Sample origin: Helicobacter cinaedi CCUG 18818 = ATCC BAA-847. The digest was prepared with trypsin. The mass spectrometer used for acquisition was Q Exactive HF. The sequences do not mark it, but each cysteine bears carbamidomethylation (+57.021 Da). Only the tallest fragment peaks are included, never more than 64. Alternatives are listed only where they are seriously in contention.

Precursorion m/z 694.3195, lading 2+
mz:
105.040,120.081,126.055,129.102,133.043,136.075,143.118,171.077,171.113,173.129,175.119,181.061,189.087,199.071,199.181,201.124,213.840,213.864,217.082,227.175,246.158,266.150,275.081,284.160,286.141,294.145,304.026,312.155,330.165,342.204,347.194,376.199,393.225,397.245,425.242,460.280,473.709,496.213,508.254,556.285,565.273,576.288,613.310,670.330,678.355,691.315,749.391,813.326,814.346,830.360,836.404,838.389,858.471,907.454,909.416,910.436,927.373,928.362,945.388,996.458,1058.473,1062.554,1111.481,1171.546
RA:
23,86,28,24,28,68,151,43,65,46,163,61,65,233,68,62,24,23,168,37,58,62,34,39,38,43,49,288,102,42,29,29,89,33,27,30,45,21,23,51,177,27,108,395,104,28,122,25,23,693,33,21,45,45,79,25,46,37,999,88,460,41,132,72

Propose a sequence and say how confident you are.
#1 ESLLDCGGYFAR | 0.99

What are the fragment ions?
120.081 is imm(F), 133.043 is imm(C(cam)), 136.075 is imm(Y), 173.129 is internal SL-28, 175.119 is y1, 189.087 is a2, 199.071 is b2-18, 199.181 is internal LL-28, 201.124 is internal SL, 217.082 is b2, 227.175 is internal LL, 246.158 is y2, 275.081 is internal CGG, 312.155 is b3-18, 330.165 is b3, 342.204 is internal LLD, 376.199 is y3-17, 393.225 is y3, 425.242 is b4-18, 556.285 is y4, 613.310 is y5, 670.330 is y6, 814.346 is b8-18, 830.360 is y7, 927.373 is y8-18, 928.362 is y8-17, 945.388 is y8, 1058.473 is y9, 1171.546 is y10